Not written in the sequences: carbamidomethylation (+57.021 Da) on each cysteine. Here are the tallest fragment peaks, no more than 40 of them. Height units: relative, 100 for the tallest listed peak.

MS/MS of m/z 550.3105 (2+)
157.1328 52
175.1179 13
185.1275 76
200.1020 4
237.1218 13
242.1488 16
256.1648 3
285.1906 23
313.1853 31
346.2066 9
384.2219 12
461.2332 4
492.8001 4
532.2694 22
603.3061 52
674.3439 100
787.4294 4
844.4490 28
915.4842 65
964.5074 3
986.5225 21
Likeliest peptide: IAAGLAAADQAK (99%)
PTMs: none | Chemical formula: C47H82N14O16 | Backbone bonds with an ion: 9 of 11 | Neutral mass: 1098.606 Da
Fragment ions: 674.3439 -> y7, 185.1275 -> b2, 915.4842 -> y10, 603.3061 -> y6, 157.1328 -> a2, 313.1853 -> b4, 844.4490 -> y9, 285.1906 -> a4, 532.2694 -> y5, 986.5225 -> y11, 242.1488 -> internal AGL, 346.2066 -> y3, 200.1020 -> internal QA, 787.4294 -> y8, 461.2332 -> y4, 256.1648 -> b3

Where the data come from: Digestion: trypsin. Instrument | Q Exactive.